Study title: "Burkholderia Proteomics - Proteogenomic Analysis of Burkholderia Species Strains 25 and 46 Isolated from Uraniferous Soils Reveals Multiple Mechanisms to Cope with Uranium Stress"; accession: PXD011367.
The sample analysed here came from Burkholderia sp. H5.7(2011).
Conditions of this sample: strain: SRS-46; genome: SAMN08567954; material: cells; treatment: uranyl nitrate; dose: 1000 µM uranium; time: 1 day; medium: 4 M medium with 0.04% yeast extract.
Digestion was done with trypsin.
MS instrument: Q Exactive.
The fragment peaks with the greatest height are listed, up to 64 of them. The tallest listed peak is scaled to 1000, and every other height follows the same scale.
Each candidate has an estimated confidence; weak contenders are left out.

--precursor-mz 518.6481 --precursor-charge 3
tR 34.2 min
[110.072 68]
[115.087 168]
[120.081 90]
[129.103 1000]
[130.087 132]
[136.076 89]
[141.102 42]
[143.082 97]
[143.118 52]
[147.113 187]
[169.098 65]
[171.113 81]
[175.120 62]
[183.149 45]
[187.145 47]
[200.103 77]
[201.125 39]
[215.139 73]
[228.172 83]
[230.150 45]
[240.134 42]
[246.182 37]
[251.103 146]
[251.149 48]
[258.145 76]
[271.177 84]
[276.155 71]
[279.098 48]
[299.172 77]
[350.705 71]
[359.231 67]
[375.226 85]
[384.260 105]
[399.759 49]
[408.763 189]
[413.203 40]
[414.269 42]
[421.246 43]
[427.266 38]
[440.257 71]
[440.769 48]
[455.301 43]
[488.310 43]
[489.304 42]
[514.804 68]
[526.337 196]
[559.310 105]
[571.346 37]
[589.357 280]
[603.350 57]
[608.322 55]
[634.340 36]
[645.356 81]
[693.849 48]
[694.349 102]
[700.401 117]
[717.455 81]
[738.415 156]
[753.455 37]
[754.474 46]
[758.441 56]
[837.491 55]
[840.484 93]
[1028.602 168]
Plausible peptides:
1. AAGVKVPDVKTLVEK, probability 99%
Modified residues: none
Theoretical neutral mass: 1552.9188 Da
Matched intensity: 60%
Bond coverage: 12 of 14
Identified fragments:
m/z 129.10: y_1-H2O
m/z 589.36: y_5
m/z 526.34: b_6
m/z 408.76: y_7^2+
m/z 147.11: y_1
m/z 115.09: a_2
m/z 1028.60: y_9
m/z 738.42: b_8
m/z 130.09: y_1-NH3
m/z 384.26: internal-GVKV
m/z 143.08: b_2
m/z 375.23: y_3
m/z 271.18: a_4
m/z 717.46: y_6
m/z 200.10: b_3
m/z 299.17: b_4
m/z 258.15: y_2-H2O
m/z 276.16: y_2
m/z 514.80: y_9^2+
m/z 359.23: y_6^2+
m/z 837.49: b_9
m/z 399.76: y_7-H2O^2+
m/z 488.31: y_4
m/z 427.27: b_5
m/z 571.35: y_5-H2O